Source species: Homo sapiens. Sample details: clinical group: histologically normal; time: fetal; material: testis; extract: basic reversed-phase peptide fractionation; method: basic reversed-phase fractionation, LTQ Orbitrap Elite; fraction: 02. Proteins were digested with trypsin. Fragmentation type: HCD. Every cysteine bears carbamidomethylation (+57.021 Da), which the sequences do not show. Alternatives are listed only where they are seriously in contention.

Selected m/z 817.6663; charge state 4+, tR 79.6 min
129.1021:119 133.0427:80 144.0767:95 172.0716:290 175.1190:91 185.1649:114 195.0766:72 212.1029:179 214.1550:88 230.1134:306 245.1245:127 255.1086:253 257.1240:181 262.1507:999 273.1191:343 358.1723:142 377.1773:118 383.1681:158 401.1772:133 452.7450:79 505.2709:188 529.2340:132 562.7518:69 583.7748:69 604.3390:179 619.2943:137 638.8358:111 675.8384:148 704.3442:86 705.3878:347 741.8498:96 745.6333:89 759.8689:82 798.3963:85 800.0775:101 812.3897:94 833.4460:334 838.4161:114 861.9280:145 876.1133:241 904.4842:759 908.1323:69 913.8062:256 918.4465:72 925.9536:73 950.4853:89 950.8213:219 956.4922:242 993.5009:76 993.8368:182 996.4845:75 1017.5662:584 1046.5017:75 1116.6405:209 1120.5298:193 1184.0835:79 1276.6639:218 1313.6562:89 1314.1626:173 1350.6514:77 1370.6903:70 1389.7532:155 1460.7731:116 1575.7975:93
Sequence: [Carbamyl]-GATQQILDEAERSLHDALCVLAQTVKDSR (secure, 99%)
Modified residues: carbamylation on the N-terminus; Monoisotopic mass: 3266.6314 Da; Precursor mass error: +1.4 ppm; Explained intensity: 75%; Protein: T-complex protein 1 subunit beta (CCT2, P78371); Position in protein: 377-405; Protein's organism: Homo sapiens; Measured neutral mass: 3266.636 Da; Order taken from the database: G1-A2, E9-H15
Marked peaks: 175.12 -> y1+; 262.15 -> y2+; 377.18 -> y3+; 505.27 -> y4+; 604.34 -> y5+; 705.39 -> y6+; 833.45 -> y7+; 904.48 -> y8+; 452.75 -> y8++; 1017.57 -> y9+; 1116.64 -> y10+; 1276.66 -> y11+; 638.84 -> y11++; 1389.75 -> y12+; 1460.77 -> y13+; 1575.80 -> y14+; 800.08 -> y21+++; 838.42 -> y22+++; 1313.66 -> y23++; 876.11 -> y23+++; 913.81 -> y24+++; 956.49 -> y25+++; 172.07 -> b2+; 273.12 -> b3+; 401.18 -> b4+; 529.23 -> b5+; 996.48 -> b18++; 255.11 -> b3-H2O+; 383.17 -> b4-H2O+; 144.08 -> a2+; 245.12 -> a3+; 212.10 -> internal TQ-H2O; 230.11 -> internal TQ; 257.12 -> internal QQ; 358.17 -> internal TQQ; 133.04 -> immonium C(cam); 1314.16 -> y23++ isotope